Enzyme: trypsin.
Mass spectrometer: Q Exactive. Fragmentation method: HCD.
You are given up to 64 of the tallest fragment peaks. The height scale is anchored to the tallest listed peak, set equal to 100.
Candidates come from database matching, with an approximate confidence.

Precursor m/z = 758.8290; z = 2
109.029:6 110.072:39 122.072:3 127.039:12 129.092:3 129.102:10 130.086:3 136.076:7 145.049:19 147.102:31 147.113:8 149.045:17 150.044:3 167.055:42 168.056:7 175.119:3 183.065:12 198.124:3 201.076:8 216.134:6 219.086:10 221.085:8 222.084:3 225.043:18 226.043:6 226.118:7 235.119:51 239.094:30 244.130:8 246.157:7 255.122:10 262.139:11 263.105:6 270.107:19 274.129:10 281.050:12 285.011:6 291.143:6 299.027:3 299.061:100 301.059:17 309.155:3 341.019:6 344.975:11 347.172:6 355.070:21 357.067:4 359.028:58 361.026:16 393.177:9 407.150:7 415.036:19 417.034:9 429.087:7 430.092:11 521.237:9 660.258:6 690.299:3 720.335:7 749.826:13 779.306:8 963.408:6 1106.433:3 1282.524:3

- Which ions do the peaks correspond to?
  {"y1": 147.113, "y2": 262.139, "y3": 393.177, "y5": 521.237, "y7": 720.335, "y10": 963.408, "y13": 1282.524, "y14++": 690.299, "b2": 235.119, "y1-H2O": 129.102, "y1-NH3": 130.086, "y2-H2O": 244.130, "b3-H2O": 274.129, "b8-H2O": 779.306, "prec-H2O++": 749.826, "internal-PGD": 270.107, "imm(H)": 110.072}

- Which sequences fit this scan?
  HPGDFGADAQGAMS(fo)K
Confidence: 90%
Other possibilities: -

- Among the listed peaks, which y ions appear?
  y1, y2, y3, y5, y7, y10, y13 and y14.